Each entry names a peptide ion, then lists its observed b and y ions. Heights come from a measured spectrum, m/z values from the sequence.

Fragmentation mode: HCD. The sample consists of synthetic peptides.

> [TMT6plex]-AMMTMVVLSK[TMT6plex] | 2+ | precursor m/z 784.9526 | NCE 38
  Masse 301.207, Int. 100 (b1)
  Masse 376.276, Int. 60 (y1)
  Masse 432.248, Int. 97 (b2)
  Masse 463.308, Int. 89 (y2)
  Masse 563.288, Int. 63 (b3)
  Masse 576.392, Int. 79 (y3)
  Masse 664.336, Int. 74 (b4)
  Masse 675.460, Int. 66 (y4)
  Masse 774.529, Int. 32 (y5)
  Masse 795.376, Int. 88 (b5)
  Masse 894.445, Int. 89 (b6)
  Masse 905.569, Int. 22 (y6)
  Masse 993.513, Int. 58 (b7)
  Masse 1006.617, Int. 22 (y7)
  Masse 1106.597, Int. 22 (b8)
  Masse 1137.657, Int. 14 (y8)
  Masse 1193.629, Int. 6 (b9)
  Masse 1268.698, Int. 12 (y9)

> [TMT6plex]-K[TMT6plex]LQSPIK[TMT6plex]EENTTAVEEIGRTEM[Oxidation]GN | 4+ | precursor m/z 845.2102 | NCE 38
  Masse 133.061, Int. 21 (y1)
  Masse 190.082, Int. 11 (y2)
  Masse 294.218, Int. 29 (b1++)
  Masse 337.118, Int. 9 (y3)
  Masse 350.760, Int. 35 (b2++)
  Masse 414.789, Int. 93 (b3++)
  Masse 458.305, Int. 61 (b4++)
  Masse 495.004, Int. 13 (b7+++)
  Masse 506.831, Int. 2 (b5++)
  Masse 538.018, Int. 25 (b8+++)
  Masse 563.373, Int. 13 (b6++)
  Masse 581.032, Int. 44 (b9+++)
  Masse 587.428, Int. 25 (b1)
  Masse 619.047, Int. 67 (b10+++)
  Masse 652.729, Int. 67 (b11+++)
  Masse 686.412, Int. 100 (b12+++)
  Masse 700.512, Int. 10 (b2)
  Masse 710.091, Int. 89 (b13+++)
  Masse 742.002, Int. 12 (b7++)
  Masse 743.114, Int. 35 (b14+++)
  Masse 780.331, Int. 24 (y7)
  Masse 786.128, Int. 31 (b15+++)
  Masse 806.524, Int. 15 (b8++)
  Masse 828.571, Int. 16 (b3)
  Masse 871.045, Int. 17 (b9++)
  Masse 893.415, Int. 17 (y8)
  Masse 915.603, Int. 14 (b4)
  Masse 928.066, Int. 20 (b10++)
  Masse 978.590, Int. 13 (b11++)
  Masse 1014.574, Int. 9 (b21+++)
  Masse 1022.457, Int. 11 (y9)
  Masse 1029.114, Int. 14 (b12++)
  Masse 1064.633, Int. 21 (b13++)
  Masse 1114.167, Int. 8 (b14++)
  Masse 1125.740, Int. 6 (b6)
  Masse 1151.500, Int. 17 (y10)
  Masse 1178.688, Int. 7 (b15++)
  Masse 1243.209, Int. 7 (b16++)
  Masse 1250.568, Int. 5 (y11)
  Masse 1321.605, Int. 5 (y12)

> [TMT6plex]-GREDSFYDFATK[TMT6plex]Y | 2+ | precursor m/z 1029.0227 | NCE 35
  Masse 287.192, Int. 2 (b1)
  Masse 443.293, Int. 10 (b2)
  Masse 539.339, Int. 27 (y2)
  Masse 572.335, Int. 15 (b3)
  Masse 600.280, Int. 11 (b8++)
  Masse 640.387, Int. 28 (y3)
  Masse 673.814, Int. 2 (b9++)
  Masse 687.362, Int. 100 (b4)
  Masse 709.333, Int. 2 (b10++)
  Masse 711.424, Int. 14 (y4)
  Masse 774.394, Int. 4 (b5)
  Masse 858.492, Int. 55 (y5)
  Masse 921.463, Int. 4 (b6)
  Masse 938.486, Int. 15 (b12++)
  Masse 973.519, Int. 9 (y6)
  Masse 1084.526, Int. 4 (b7)
  Masse 1136.583, Int. 4 (y7)
  Masse 1199.553, Int. 54 (b8)
  Masse 1283.651, Int. 2 (y8)
  Masse 1346.621, Int. 2 (b9)
  Masse 1370.683, Int. 13 (y9)
  Masse 1417.659, Int. 2 (b10)
  Masse 1485.710, Int. 1 (y10)
  Masse 1518.706, Int. 1 (b11)

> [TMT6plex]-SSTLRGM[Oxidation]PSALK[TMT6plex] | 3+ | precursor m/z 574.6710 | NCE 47
  Masse 317.202, Int. 26 (b1)
  Masse 372.744, Int. 6 (y5++)
  Masse 376.276, Int. 100 (y1)
  Masse 387.737, Int. 22 (b5++)
  Masse 404.234, Int. 25 (b2)
  Masse 416.248, Int. 11 (b6++)
  Masse 489.360, Int. 50 (y2)
  Masse 505.282, Int. 84 (b3)
  Masse 560.397, Int. 48 (y3)
  Masse 618.366, Int. 38 (b4)
  Masse 647.429, Int. 38 (y4)
  Masse 744.482, Int. 55 (y5)
  Masse 774.467, Int. 4 (b5)

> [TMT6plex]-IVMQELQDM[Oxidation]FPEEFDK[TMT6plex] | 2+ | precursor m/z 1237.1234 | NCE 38
  Masse 343.254, Int. 75 (b1)
  Masse 376.276, Int. 100 (y1)
  Masse 442.323, Int. 66 (b2)
  Masse 491.303, Int. 17 (y2)
  Masse 573.363, Int. 34 (b3)
  Masse 638.371, Int. 21 (y3)
  Masse 701.422, Int. 24 (b4)
  Masse 767.414, Int. 14 (y4)
  Masse 830.464, Int. 37 (b5)
  Masse 896.456, Int. 3 (y5)
  Masse 943.548, Int. 15 (b6)
  Masse 993.509, Int. 34 (y6)
  Masse 1071.607, Int. 6 (b7)
  Masse 1140.578, Int. 7 (y7)
  Masse 1186.634, Int. 12 (b8)

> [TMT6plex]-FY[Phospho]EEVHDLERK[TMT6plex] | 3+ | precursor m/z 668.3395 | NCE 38
  Masse 266.692, Int. 22 (y2++)
  Masse 331.213, Int. 5 (y3++)
  Masse 376.276, Int. 78 (y1)
  Masse 387.755, Int. 100 (y4++)
  Masse 445.269, Int. 11 (y5++)
  Masse 513.798, Int. 20 (y6++)
  Masse 532.377, Int. 3 (y2)
  Masse 557.744, Int. 10 (b6++)
  Masse 563.333, Int. 30 (y7++)
  Masse 615.258, Int. 21 (b7++)
  Masse 620.268, Int. 6 (b2)
  Masse 627.854, Int. 11 (y8++)
  Masse 671.800, Int. 2 (b8++)
  Masse 692.375, Int. 4 (y9++)
  Masse 736.321, Int. 5 (b9++)
  Masse 749.311, Int. 13 (b3)
  Masse 774.503, Int. 7 (y4)
  Masse 813.890, Int. 9 (y10++)
  Masse 814.371, Int. 9 (b10++)
  Masse 878.353, Int. 32 (b4)
  Masse 889.530, Int. 7 (y5)
  Masse 977.422, Int. 21 (b5)
  Masse 1026.589, Int. 5 (y6)
  Masse 1114.481, Int. 3 (b6)
  Masse 1229.508, Int. 14 (b7)
  Masse 1471.634, Int. 5 (b9)

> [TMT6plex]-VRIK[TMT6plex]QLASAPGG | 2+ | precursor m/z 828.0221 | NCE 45
  Masse 133.061, Int. 3 (y2)
  Masse 230.114, Int. 100 (y3)
  Masse 301.151, Int. 5 (y4)
  Masse 329.239, Int. 17 (b1)
  Masse 485.340, Int. 15 (b2)
  Masse 598.424, Int. 16 (b3)
  Masse 598.916, Int. 32 (b6++)
  Masse 634.434, Int. 31 (b7++)
  Masse 677.950, Int. 13 (b8++)
  Masse 955.682, Int. 5 (b4)
  Masse 1083.740, Int. 7 (b5)
  Masse 1354.893, Int. 5 (b8)

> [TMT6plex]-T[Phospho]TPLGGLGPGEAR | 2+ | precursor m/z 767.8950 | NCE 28
  Masse 175.119, Int. 20 (y1)
  Masse 246.156, Int. 49 (y2)
  Masse 411.184, Int. 66 (b1)
  Masse 512.232, Int. 26 (b2)
  Masse 529.273, Int. 12 (y5)
  Masse 586.294, Int. 21 (y6)
  Masse 699.378, Int. 9 (y7)
  Masse 722.369, Int. 11 (b4)
  Masse 756.400, Int. 12 (y8)
  Masse 779.390, Int. 11 (b5)
  Masse 813.421, Int. 16 (y9)
  Masse 926.505, Int. 5 (y10)
  Masse 949.496, Int. 15 (b7)
  Masse 1006.517, Int. 11 (b8)
  Masse 1023.558, Int. 100 (y11)
  Masse 1124.606, Int. 65 (y12)
  Masse 1289.634, Int. 15 (b11)
  Masse 1360.671, Int. 6 (b12)

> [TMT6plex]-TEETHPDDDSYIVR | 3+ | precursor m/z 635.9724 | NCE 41
  Masse 175.119, Int. 53 (y1)
  Masse 274.187, Int. 8 (y2)
  Masse 331.218, Int. 16 (b1)
  Masse 387.271, Int. 8 (y3)
  Masse 414.208, Int. 5 (b5++)
  Masse 460.260, Int. 39 (b2)
  Masse 520.248, Int. 4 (b7++)
  Masse 540.254, Int. 3 (y9++)
  Masse 550.335, Int. 8 (y4)
  Masse 577.762, Int. 4 (b8++)
  Masse 589.303, Int. 100 (b3)
  Masse 637.367, Int. 61 (y5)
  Masse 678.791, Int. 7 (b10++)
  Masse 690.351, Int. 69 (b4)
  Masse 752.394, Int. 31 (y6)
  Masse 827.410, Int. 15 (b5)
  Masse 867.421, Int. 34 (y7)
  Masse 982.448, Int. 46 (y8)
  Masse 1079.500, Int. 53 (y9)
  Masse 1216.559, Int. 1 (y10)

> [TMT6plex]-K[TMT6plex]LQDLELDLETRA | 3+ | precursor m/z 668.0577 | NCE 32
  Masse 246.156, Int. 2 (y2)
  Masse 294.218, Int. 9 (b1++)
  Masse 347.204, Int. 59 (y3)
  Masse 350.760, Int. 10 (b2++)
  Masse 414.789, Int. 18 (b3++)
  Masse 472.302, Int. 100 (b4++)
  Masse 476.246, Int. 3 (y4)
  Masse 528.845, Int. 14 (b5++)
  Masse 587.428, Int. 2 (b1)
  Masse 589.330, Int. 39 (y5)
  Masse 593.366, Int. 34 (b6++)
  Masse 649.908, Int. 12 (b7++)
  Masse 704.357, Int. 7 (y6)
  Masse 707.421, Int. 70 (b8++)
  Masse 763.963, Int. 11 (b9++)
  Masse 817.441, Int. 8 (y7)
  Masse 828.485, Int. 19 (b10++)
  Masse 879.008, Int. 2 (b11++)
  Masse 946.484, Int. 4 (y8)
  Masse 1059.568, Int. 12 (y9)
  Masse 1174.595, Int. 3 (y10)
  Masse 1415.738, Int. 1 (y12)

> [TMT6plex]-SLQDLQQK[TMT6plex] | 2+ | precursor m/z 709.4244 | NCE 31
  Masse 317.202, Int. 21 (b1)
  Masse 376.276, Int. 29 (y1)
  Masse 430.286, Int. 21 (b2)
  Masse 504.334, Int. 23 (y2)
  Masse 558.345, Int. 20 (b3)
  Masse 632.393, Int. 23 (y3)
  Masse 673.372, Int. 100 (b4)
  Masse 745.477, Int. 76 (y4)
  Masse 786.456, Int. 20 (b5)
  Masse 860.504, Int. 22 (y5)
  Masse 914.514, Int. 22 (b6)
  Masse 988.562, Int. 21 (y6)
  Masse 1042.573, Int. 17 (b7)
  Masse 1101.646, Int. 15 (y7)

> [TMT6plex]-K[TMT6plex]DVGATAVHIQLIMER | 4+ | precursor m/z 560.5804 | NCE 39
  Masse 175.119, Int. 20 (y1)
  Masse 294.218, Int. 1 (b1++)
  Masse 304.162, Int. 2 (y2)
  Masse 351.731, Int. 15 (b2++)
  Masse 401.265, Int. 3 (b3++)
  Masse 429.776, Int. 3 (b4++)
  Masse 435.202, Int. 7 (y3)
  Masse 446.603, Int. 17 (b9+++)
  Masse 465.295, Int. 9 (b5++)
  Masse 484.298, Int. 4 (b10+++)
  Masse 515.818, Int. 33 (b6++)
  Masse 520.289, Int. 7 (y8++)
  Masse 526.984, Int. 14 (b11+++)
  Masse 548.286, Int. 12 (y4)
  Masse 551.337, Int. 100 (b7++)
  Masse 564.678, Int. 4 (b12+++)
  Masse 600.871, Int. 69 (b8++)
  Masse 602.373, Int. 3 (b13+++)
  Masse 661.370, Int. 18 (y5)
  Masse 669.401, Int. 7 (b9++)
  Masse 719.895, Int. 1 (y13++)
  Masse 725.943, Int. 1 (b10++)
  Masse 789.429, Int. 26 (y6)
  Masse 902.513, Int. 14 (y7)
  Masse 1039.572, Int. 3 (y8)
  Masse 1101.667, Int. 2 (b7)
  Masse 1200.735, Int. 3 (b8)